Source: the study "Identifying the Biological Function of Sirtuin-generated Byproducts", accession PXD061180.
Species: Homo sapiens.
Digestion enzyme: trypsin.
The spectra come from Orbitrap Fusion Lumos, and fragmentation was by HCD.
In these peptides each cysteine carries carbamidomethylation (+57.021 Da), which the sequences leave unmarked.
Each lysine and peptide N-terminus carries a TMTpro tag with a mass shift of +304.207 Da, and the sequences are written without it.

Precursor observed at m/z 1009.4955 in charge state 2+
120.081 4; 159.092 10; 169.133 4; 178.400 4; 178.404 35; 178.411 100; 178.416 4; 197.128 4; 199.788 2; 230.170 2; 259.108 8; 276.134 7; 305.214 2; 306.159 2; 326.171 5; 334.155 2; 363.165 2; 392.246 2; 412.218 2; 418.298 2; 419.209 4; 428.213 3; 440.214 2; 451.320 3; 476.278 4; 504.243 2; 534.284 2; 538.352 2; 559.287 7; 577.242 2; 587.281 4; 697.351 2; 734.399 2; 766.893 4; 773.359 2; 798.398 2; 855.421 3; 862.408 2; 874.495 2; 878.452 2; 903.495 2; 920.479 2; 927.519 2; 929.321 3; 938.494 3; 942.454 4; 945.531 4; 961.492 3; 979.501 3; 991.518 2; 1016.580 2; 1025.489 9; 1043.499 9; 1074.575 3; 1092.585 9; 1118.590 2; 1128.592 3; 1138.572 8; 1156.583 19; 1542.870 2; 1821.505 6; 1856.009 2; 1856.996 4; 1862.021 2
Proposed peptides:
* SGM[Oxidation]TTGSTLPVEGGFWA - confident
Error: -1.1 ppm | Intensity explained: 31% | From protein: L-xylulose reductase (DCXR, Q7Z4W1) | Residues: 227-243
Peak labels: 1156.583 -> b9; 159.092 -> immonium W; 1043.499 -> b8; 1092.585 -> b9-CH4SO; 1025.489 -> b8-H2O; 1138.572 -> b9-H2O; 276.134 -> y2; 326.171 -> internal PVE; 942.454 -> b7; 120.081 -> immonium F; 587.281 -> internal PVEGGF; 979.501 -> b8-CH4SO; 855.421 -> b6; 1128.592 -> a9; 862.408 -> y8; 697.351 -> b4; 305.214 -> intact tag; 392.246 -> b1; 798.398 -> b5; 734.399 -> b5-CH4SO; 878.452 -> b7-CH4SO; 440.214 -> internal PVEGG